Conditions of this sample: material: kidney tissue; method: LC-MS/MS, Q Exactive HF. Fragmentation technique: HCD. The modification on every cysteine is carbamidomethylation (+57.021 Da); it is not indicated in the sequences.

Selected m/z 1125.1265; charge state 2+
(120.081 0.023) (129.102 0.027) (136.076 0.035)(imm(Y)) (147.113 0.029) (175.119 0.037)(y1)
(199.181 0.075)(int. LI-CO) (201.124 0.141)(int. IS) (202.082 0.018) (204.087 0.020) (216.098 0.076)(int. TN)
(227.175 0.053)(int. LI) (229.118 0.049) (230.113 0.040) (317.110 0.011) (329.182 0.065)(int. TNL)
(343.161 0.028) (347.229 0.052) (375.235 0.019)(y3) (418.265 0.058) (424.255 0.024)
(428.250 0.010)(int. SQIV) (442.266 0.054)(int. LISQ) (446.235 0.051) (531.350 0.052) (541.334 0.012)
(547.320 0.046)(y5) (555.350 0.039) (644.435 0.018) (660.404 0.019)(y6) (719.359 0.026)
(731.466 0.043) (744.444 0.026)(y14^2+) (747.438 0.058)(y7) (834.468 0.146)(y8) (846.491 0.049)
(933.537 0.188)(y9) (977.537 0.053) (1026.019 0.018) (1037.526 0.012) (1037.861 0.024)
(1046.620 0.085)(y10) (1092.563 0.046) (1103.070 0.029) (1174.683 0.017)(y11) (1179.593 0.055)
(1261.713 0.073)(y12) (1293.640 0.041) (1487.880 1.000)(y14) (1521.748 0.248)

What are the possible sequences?
YTNLNRLISQIVSSITASLR - 90%

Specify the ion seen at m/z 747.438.
The ion y7 accounts for m/z 747.438: the last 7 residues (SITASLR), charge 1+.

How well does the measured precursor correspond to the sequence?
m/z calculated: 1125.1342. Resulting error: -6.9 ppm.

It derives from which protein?
Tubulin alpha-1B chain (TUBA1B, P68363), residues 224 to 243; number of other genes with the same peptide: 4.

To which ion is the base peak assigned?
m/z 1487.880 is identified as y14, representing the last 14 residues (LISQIVSSITASLR), charge 1+.